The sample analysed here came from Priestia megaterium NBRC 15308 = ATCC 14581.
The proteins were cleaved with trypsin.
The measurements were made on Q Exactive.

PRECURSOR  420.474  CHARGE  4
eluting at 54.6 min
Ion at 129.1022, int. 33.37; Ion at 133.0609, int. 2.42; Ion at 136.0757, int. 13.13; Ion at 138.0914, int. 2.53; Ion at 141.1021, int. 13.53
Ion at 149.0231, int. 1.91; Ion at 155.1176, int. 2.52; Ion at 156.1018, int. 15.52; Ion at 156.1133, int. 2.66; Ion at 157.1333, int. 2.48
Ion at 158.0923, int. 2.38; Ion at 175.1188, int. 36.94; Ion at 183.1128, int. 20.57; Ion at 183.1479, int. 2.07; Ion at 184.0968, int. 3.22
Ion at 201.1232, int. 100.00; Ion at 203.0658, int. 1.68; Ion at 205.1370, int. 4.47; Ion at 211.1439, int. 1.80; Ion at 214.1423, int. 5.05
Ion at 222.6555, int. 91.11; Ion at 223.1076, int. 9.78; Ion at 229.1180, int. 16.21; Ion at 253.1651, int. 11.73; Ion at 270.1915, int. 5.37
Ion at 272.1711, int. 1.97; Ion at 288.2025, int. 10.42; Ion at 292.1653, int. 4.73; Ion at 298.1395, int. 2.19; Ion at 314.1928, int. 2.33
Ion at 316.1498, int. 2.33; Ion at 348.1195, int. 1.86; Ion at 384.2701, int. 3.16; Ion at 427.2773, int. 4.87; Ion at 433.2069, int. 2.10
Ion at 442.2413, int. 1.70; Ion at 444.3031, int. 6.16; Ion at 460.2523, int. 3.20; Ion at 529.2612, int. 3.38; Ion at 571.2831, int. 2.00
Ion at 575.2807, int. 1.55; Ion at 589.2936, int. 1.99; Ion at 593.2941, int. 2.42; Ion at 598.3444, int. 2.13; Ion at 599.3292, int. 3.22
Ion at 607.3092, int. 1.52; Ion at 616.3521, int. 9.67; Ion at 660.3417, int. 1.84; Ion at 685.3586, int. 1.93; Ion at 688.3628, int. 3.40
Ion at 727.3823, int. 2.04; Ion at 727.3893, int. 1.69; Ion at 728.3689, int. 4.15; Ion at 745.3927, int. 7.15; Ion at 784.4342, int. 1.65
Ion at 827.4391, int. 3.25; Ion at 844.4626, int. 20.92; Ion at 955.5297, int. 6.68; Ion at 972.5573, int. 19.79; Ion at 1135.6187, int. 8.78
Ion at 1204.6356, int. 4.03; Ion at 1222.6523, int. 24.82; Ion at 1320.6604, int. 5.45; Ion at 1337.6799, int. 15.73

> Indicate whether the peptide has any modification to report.
Negative.

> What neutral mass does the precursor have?
By the relation M = (m/z − 1.00728) × 4, M is 1677.867 Da.

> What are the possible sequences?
{"DILDSYKVEGDLRR": "near certain, 99%"}

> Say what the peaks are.
* 136.08 = imm Y
* 158.09 = y(1)-NH3
* 175.12 = y(1)
* 201.12 = a(2)
* 203.07 = int(DS)
* 214.14 = y(3)-NH3 2+
* 222.66 = y(3) 2+
* 229.12 = b(2)
* 270.19 = int(LR)
* 292.17 = int(YK)
* 298.14 = int(LDS-H2O)
* 314.19 = y(2)-NH3
* 316.15 = int(LDS)
* 427.28 = y(3)-NH3
* 442.24 = int(GDLR)
* 444.30 = y(3)
* 598.34 = y(5)-H2O
* 599.33 = y(5)-NH3
* 616.35 = y(5)
* 660.34 = y(11)-H2O 2+
* 727.38 = y(6)-H2O
* 728.37 = y(6)-NH3
* 745.39 = y(6)
* 827.44 = y(7)-NH3
* 844.46 = y(7)
* 955.53 = y(8)-NH3
* 972.56 = y(8)
* 1135.62 = y(9)
* 1204.64 = y(10)-H2O
* 1222.65 = y(10)
* 1320.66 = y(11)-NH3
* 1337.68 = y(11)

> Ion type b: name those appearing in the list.
b2.

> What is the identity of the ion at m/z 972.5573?
The ion y(8) accounts for m/z 972.5573: the last 8 residues (KVEGDLRR), charge 1+.

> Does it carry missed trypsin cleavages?
Missed sites: 2, after K7 and R13.

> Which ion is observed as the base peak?
At m/z 201.1232: a(2), corresponding to the first 2 residues (DI), charge 1+, minus CO.